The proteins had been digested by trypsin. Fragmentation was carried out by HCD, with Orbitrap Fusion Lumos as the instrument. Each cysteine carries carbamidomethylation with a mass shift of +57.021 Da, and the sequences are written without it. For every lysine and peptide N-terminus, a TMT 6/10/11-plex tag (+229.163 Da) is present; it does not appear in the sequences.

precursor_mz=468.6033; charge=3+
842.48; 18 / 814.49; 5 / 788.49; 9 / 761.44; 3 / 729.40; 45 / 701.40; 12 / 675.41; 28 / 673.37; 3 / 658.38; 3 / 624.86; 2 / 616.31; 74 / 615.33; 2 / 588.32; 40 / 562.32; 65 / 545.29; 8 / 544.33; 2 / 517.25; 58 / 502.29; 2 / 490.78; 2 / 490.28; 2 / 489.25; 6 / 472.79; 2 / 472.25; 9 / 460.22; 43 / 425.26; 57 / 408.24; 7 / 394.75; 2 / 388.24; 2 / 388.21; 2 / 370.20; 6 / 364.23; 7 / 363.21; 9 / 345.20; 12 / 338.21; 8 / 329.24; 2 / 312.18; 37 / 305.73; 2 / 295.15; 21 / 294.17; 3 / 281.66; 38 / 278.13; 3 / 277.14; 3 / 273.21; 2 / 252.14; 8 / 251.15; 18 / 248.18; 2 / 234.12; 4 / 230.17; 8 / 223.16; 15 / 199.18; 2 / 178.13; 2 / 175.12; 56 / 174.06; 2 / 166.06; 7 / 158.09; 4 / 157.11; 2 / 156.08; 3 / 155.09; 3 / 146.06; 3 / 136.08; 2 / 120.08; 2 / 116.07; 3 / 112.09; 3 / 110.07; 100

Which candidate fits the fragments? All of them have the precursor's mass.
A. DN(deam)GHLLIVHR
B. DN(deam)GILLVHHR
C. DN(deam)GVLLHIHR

Candidate C.

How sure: 99%
Annotation:
imm. H	110.07
imm. R-NH3	112.09
y1-H2O	157.11
y1-NH3	158.09
y1	175.12
internal-LH-CO	223.16
tag ion	230.17
internal-LH	251.15
y4^2	281.66
y2-H2O	294.17
y2-NH3	295.15
y2	312.18
y5^2	338.21
b1	345.20
internal-LLH	364.23
internal-HIH	388.21
y6^2	394.75
y3-NH3	408.24
y3	425.26
b2	460.22
y8^2	472.79
a3	489.25
b3	517.25
y4-NH3	545.29
y4	562.32
a4	588.32
b4	616.31
y5-NH3	658.38
y5	675.41
a5	701.40
b5	729.40
y6	788.49
a6	814.49
b6	842.48